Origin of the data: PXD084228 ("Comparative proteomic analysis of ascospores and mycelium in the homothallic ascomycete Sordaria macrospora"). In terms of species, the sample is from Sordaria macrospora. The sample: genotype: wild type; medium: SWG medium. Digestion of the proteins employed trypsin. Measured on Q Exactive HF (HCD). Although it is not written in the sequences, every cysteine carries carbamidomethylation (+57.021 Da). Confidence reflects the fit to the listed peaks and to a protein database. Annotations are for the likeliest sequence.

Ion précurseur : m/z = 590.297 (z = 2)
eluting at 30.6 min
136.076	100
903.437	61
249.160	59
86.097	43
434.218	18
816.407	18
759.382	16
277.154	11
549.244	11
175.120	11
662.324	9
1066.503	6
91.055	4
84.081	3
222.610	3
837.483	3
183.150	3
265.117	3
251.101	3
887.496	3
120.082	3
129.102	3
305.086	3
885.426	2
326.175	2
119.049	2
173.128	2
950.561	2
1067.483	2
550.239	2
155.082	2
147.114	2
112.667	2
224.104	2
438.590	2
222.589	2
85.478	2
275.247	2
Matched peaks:
- 86.097: immonium L/I
- 136.076: immonium Y
- 155.082: int(GP)
- 175.120: y1
- 249.160: a2
- 251.101: int(YS)
- 277.154: b2
- 434.218: y3
- 549.244: y4
- 662.324: y5
- 759.382: y6
- 816.407: y7
- 885.426: y8-H2O
- 903.437: y8
- 1066.503: y9
Peptide: LYSGPLDCVR
Assignment confidence: 0.99
Share of listed intensity explained: 87%
Cleavages seen: 8 of 9
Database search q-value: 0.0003
Protein: Mitochondrial carrier protein (SMACR_03708, A0A8S8ZW46)
Protein positions: 160-169
Measured neutral mass: 1178.579 Da
Residues whose order the peaks leave open: C8-V9